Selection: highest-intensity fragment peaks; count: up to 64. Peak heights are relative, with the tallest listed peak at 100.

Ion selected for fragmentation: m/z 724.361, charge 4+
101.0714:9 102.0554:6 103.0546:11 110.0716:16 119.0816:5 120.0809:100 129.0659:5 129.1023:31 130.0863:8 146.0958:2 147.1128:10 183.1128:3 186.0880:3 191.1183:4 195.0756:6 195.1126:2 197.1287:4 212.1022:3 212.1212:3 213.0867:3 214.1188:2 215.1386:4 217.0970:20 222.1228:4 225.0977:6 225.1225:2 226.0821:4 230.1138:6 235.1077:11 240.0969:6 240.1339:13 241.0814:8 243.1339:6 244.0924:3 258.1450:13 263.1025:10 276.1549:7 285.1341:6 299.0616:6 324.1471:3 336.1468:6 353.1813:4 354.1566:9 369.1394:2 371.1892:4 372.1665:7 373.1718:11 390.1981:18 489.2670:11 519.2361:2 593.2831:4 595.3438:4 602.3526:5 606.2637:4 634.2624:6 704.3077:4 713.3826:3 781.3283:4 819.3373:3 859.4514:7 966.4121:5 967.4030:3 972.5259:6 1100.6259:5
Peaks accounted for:
101.0714,immonium Q
102.0554,immonium E
110.0716,immonium H
120.0809,immonium F
129.1023,y1-H2O
130.0863,y1-NH3
147.1128,y1
186.0880,int GQ
212.1022,int TQ-H2O
214.1188,int VN
215.1386,int EL-CO
225.0977,int SH
225.1225,int EL-H2O
226.0821,int NE-H2O
230.1138,int TQ
235.1077,a2
243.1339,int EL
244.0924,int NE
258.1450,y2-H2O
263.1025,b2
276.1549,y2
285.1341,int HF
353.1813,int IEQ-H2O
354.1566,int FSH-H2O
371.1892,int IEQ
372.1665,int FSH
373.1718,y3-NH3
390.1981,y3
489.2670,y4
519.2361,int FSHF
602.3526,y5
606.2637,a5
634.2624,b5
713.3826,y6-NH3
781.3283,b6
859.4514,y7
966.4121,b8
1100.6259,y9
Candidates:
1. FDFSHFGQVTQEELEKIEQIVNEK (confidence 50%)
2. FDFSHFGQVTQEEIEKIEQIVNEK (confidence 50%)
Observed mass: 2893.415 Da

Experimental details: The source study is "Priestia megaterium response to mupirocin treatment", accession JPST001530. Sample species: Priestia megaterium NBRC 15308 = ATCC 14581. Conditions of this sample: strain: NBRC 15308 (ATCC 14581). Enzyme used for proteolysis: trypsin. Data were collected on Q Exactive.